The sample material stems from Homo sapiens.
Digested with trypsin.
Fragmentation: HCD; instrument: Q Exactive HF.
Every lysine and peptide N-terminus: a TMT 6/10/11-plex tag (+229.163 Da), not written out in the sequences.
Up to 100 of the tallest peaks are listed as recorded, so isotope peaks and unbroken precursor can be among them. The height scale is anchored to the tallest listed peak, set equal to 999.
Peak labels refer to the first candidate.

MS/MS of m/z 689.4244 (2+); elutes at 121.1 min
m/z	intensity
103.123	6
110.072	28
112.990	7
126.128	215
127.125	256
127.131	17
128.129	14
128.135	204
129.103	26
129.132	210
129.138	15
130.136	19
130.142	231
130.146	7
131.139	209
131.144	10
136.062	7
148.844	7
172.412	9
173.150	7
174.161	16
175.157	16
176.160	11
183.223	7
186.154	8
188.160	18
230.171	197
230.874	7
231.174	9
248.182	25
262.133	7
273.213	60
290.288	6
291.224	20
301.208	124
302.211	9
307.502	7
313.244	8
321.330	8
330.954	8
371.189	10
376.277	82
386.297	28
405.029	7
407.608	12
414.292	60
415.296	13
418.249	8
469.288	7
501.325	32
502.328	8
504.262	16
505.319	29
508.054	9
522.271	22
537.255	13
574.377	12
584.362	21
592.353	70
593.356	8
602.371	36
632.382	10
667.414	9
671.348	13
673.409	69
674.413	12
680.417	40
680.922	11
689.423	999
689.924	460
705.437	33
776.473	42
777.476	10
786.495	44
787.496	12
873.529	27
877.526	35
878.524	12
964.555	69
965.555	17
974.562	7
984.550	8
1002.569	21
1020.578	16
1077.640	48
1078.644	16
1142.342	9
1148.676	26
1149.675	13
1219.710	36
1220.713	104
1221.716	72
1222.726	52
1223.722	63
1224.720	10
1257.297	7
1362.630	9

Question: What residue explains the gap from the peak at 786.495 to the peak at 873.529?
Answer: A gap of 87.034 fits serine (S), residue mass 87.032.

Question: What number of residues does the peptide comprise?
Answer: Peptide length = 9 residues.

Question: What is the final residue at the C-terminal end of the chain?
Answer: K, lysine.

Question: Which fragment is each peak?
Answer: 689.423: precursor++; 689.924: precursor++ isotope; 127.125: reporter ion; 130.142: reporter ion; 126.128: reporter ion; 129.132: reporter ion; 131.139: reporter ion; 128.135: reporter ion; 230.171: whole tag; 301.208: b1+; 376.277: y1+; 592.353: y3+; 964.555: y7+; 673.409: b5+; 273.213: a1+; 414.292: b2+; 1077.640: y8+; 786.495: b6+; 776.473: y5+; 680.417: precursor-H2O++; 602.371: b4+; 877.526: y6+; 705.437: y4+; 501.325: b3+; 505.319: y2+; 386.297: a2+; 873.529: b7+; 1002.569: b8+; 584.362: b4-H2O+; 130.136: reporter ion; 965.555: y7+ isotope; 127.131: reporter ion; 1078.644: y8+ isotope; 129.138: reporter ion; 128.129: reporter ion; 415.296: b2+ isotope; 674.413: b5+ isotope; 787.496: b6+ isotope; 878.524: y6+ isotope; 574.377: a4+; 680.922: precursor-H2O++ isotope; 131.144: reporter ion; 777.476: y5+ isotope; 231.174: whole tag isotope; 302.211: b1+ isotope; 502.328: b3+ isotope; 984.550: b8-H2O+; 593.356: y3+ isotope; 130.146: reporter ion

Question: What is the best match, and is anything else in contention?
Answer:
- ALSTALSEK: firm

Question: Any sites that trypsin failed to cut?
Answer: None present.

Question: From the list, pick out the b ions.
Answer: b1, b2, b3, b4, b5, b6, b7 and b8.

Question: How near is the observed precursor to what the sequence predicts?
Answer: Against the calculated m/z of 689.4213, the error is +4.5 ppm.

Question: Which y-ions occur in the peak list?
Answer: y1, y2, y3, y4, y5, y6, y7 and y8.